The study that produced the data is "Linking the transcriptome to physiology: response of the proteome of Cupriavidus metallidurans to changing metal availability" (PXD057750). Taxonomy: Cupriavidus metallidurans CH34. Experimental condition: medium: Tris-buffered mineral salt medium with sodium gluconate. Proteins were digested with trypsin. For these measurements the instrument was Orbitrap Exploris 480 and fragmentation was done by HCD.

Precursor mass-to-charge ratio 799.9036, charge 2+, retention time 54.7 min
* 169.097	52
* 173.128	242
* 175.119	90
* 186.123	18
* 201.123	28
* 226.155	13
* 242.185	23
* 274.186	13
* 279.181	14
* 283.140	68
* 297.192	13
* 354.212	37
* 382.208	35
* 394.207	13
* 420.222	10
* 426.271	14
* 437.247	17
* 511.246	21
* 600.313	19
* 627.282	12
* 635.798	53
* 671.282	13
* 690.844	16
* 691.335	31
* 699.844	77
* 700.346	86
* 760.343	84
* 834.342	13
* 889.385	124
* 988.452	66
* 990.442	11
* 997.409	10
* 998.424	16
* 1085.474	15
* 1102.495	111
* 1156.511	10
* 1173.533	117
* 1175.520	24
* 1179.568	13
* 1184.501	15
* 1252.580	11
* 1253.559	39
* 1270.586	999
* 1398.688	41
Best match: SIKPANVEC[Carbamidomethyl]YYVR, 0.99
Mods: carbamidomethylation on C9
Calculated mass: 1597.7923 Da
Mass error: +0.2 ppm
Bond coverage: 11 of 12
Species: Cupriavidus metallidurans
Precursor neutral mass: 1597.793 Da
Interpreted peaks: int PA (169.097), a_2 (173.128), y_1 (175.119), b_2 (201.123), int KP (226.155), int IK (242.185), y_2 (274.186), int PAN (283.140), int KPA (297.192), int PANV (382.208), y_3-NH3 (420.222), b_4 (426.271), y_3 (437.247), y_4 (600.313), y_10-NH3++ (627.282), y_10++ (635.798), int PANVEC[Carbamidomethyl] (671.282), y_11-H2O++ (690.844), y_11-NH3++ (691.335), y_11++ (699.844), y_11++ isotope (700.346), y_5 (760.343), y_6 (889.385), y_7 (988.452), y_8-NH3 (1085.474), y_8 (1102.495), y_9-NH3 (1156.511), y_9 (1173.533), y_10-H2O (1252.580), y_10-NH3 (1253.559), y_10 (1270.586), y_11 (1398.688)